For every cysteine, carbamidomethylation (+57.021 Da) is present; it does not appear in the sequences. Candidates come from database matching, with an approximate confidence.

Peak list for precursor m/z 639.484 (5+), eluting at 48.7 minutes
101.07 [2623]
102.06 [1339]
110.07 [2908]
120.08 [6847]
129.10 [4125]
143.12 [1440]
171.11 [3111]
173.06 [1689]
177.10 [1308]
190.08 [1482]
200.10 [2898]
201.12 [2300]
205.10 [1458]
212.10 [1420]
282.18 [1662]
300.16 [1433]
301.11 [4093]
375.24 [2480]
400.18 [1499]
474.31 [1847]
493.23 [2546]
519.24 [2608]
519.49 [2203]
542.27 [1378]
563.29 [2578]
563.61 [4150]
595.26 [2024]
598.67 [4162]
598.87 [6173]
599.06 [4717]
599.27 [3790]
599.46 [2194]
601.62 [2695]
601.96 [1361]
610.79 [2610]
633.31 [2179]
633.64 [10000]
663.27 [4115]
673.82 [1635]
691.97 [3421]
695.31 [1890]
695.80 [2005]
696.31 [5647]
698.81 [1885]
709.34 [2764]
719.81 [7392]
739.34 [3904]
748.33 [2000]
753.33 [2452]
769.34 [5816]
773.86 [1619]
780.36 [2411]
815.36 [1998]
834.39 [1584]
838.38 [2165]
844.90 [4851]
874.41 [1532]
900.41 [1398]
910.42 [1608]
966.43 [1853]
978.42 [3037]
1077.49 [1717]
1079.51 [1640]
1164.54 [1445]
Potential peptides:
  FGPTCADEKNPCQPNPCHGSAPCHVLSR | 0.90
Chemical formula: C131H201N43O43S4; Calculated mass: 3192.3746 Da; Matched intensity: 38%; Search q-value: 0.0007; Source protein: Agrin (Agrn, A2ASQ1); Position in protein: 1463-1490; Order not fixed by the main ion series: F1-G2, P3-N10, P11-Q13, P14-N15, P16-C17, G19-H24, L26-R28
Fragment assignments: 375.24: y_3, 474.31: y_4, 542.27: y_10++, 610.79: y_11++, 739.34: y_13++, 493.23: y_13+++, 844.90: y_15++, 563.61: y_15+++, 691.97: y_18+++, 598.67: y_26^5, 205.10: b_2, 900.41: y_16-NH3++, 177.10: a_2, 663.27: int PNPCHG, 101.07: imm. Q, 102.06: imm. E, 110.07: imm. H, 120.08: imm. F, 598.87: y_26^5 M+1, 599.06: y_26^5 M+2, 599.27: y_26^5 M+3

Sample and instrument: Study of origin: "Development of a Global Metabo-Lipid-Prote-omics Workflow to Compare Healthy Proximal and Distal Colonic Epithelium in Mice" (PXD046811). The sample material stems from Mus musculus. Sample details: genotype: wild type; health: healthy. The proteins underwent trypsin digestion. The measurements used Q Exactive HF-X as the mass spectrometer and HCD for fragmentation.